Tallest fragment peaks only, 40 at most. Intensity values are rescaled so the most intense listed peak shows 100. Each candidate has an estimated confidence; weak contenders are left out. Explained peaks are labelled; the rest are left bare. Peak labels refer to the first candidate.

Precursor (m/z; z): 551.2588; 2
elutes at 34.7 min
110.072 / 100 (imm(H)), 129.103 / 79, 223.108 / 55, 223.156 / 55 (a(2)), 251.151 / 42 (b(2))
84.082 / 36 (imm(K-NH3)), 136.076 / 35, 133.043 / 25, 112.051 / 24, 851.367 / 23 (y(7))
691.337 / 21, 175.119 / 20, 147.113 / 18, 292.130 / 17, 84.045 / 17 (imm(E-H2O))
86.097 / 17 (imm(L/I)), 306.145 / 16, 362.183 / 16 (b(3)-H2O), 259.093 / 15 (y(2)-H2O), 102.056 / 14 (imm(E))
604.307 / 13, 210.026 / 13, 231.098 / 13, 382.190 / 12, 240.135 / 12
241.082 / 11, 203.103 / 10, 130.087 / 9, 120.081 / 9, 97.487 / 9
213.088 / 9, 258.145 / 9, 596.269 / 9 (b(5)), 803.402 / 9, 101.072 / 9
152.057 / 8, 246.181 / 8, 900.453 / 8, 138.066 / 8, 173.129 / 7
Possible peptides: {"HLESEKTEE": "fairly high"}
PTMs: none
Molecular formula: C45H72N12O20
Precursor mass error: +4.0 ppm
Matched intensity: 41%
Bonds covered: 2 of 8
Measured neutral mass: 1100.503 Da
Stretches of unproven order: H1-L2, E3-E5, K6-E9

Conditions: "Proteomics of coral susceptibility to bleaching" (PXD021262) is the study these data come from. Conditions of this sample: organism: Montipora capitata; material: coral tissue and skeletal matrix. Peptides were generated by digestion with trypsin. Spectra from Q Exactive, fragmentation method HCD.